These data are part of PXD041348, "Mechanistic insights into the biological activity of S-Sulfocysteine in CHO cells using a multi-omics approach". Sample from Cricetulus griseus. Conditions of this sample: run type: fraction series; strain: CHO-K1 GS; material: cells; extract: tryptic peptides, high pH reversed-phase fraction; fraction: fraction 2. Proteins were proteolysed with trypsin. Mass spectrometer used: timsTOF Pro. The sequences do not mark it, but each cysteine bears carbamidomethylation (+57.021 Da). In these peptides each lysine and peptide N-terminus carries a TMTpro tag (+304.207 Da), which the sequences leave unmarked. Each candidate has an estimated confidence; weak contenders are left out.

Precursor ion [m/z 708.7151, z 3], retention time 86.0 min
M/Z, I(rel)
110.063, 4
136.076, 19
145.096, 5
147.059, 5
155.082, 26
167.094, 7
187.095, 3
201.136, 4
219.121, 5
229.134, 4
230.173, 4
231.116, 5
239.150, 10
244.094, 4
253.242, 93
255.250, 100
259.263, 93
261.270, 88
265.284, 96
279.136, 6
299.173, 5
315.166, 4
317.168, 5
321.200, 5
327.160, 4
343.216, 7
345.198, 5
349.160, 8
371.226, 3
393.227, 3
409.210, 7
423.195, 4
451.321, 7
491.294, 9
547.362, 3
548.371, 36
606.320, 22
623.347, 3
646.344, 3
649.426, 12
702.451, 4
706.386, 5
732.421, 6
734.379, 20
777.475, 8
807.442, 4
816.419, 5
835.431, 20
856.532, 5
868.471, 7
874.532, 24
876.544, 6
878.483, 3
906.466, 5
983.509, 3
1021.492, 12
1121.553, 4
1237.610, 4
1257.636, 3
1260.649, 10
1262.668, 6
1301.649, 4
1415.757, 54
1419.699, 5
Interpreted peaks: y1 451.321, y2 548.371, y3 649.426, y5 777.475, y6 874.532, b1 491.294, b2 606.320, b3 734.379, b4 835.431, b5 906.466, b6 1021.492, y4-H2O 702.451, a3 706.386
Proposed peptide: WDQTADQTPGATPK
Match confidence: 0.99
Formula: C81[13C]14H148N20[15N]4O30
Calculated monoisotopic mass: 2123.1144 Da
Mass error: +4.3 ppm
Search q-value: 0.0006
Taxon: Cricetulus griseus
Measured neutral mass: 2123.123 Da
Residues the ladder does not order: Q7-T8, G10-A11